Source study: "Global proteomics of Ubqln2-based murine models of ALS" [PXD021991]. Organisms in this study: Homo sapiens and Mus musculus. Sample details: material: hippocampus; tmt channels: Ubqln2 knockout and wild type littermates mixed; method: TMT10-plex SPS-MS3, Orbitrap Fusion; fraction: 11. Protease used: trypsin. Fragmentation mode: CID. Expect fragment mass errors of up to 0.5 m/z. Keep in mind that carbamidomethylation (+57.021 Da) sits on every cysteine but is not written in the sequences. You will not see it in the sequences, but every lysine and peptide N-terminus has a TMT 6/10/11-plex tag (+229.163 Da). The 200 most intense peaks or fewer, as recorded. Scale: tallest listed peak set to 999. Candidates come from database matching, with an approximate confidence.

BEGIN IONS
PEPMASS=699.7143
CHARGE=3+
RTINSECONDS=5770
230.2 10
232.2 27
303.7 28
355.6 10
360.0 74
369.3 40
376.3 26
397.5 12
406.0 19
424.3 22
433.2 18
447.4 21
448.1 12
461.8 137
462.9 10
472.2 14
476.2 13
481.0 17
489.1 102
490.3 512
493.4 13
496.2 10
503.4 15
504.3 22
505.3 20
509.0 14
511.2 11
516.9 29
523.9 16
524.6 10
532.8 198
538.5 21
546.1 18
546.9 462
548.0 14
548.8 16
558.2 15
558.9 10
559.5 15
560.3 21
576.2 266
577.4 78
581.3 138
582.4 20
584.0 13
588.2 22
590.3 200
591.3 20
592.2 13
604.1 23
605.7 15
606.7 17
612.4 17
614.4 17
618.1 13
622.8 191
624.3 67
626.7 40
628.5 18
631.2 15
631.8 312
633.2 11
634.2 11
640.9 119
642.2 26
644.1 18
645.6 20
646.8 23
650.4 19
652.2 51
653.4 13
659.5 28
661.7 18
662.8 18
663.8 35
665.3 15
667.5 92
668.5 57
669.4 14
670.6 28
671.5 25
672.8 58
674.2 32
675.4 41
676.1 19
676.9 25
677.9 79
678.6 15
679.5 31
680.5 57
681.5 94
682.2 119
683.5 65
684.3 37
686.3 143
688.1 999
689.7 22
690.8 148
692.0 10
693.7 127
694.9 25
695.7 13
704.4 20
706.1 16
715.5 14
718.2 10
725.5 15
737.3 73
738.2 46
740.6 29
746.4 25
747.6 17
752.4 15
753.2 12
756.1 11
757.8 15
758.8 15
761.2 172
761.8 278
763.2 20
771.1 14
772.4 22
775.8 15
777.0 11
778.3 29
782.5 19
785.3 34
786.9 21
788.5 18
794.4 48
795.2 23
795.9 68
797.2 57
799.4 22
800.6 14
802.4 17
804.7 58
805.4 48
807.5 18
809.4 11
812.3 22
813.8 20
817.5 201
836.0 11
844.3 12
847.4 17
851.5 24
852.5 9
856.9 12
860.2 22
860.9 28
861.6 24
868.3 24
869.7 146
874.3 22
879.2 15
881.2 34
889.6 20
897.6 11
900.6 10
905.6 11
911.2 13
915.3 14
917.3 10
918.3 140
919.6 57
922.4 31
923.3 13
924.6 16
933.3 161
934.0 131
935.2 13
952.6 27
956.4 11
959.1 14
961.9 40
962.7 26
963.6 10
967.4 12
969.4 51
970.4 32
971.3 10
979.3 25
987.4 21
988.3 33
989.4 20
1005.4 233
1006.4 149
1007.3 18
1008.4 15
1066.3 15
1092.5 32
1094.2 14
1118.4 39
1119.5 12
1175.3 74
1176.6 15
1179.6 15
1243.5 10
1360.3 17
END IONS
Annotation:
360.0	y3+
489.1	y4+
576.2	y5+
817.5	y7+
918.3	y8+
1005.4	y9+
1118.4	y10+
588.2	y11++
652.2	y12++
624.3	b4+
794.4	b6+
922.4	b7+
461.8	b7++
490.3	b8++
1092.5	b9+
546.9	b9++
590.3	b10++
640.9	b11++
761.8	b13++
869.7	b15++
933.3	b16++
961.9	b17++
686.3	y6-H2O+
581.3	b10-H2O++
631.8	b11-H2O++
693.7	p-H2O+++
923.3	b7+ isotope
1006.4	y9+ isotope
1119.5	y10+ isotope
Suggested sequence: GHSLLGQGLSTLQSEQGR (confident)
Calculated mass: 2096.1177 Da
Intensity explained: 42%
Bonds covered: 12 of 17
From protein: Fibrinogen C domain-containing protein 1 (Fibcd1, A2AV25)
Residues: 162-179
Taxon: Mus musculus
Order not shown by the fragments: G1-L4, L5-G6, L12-Q13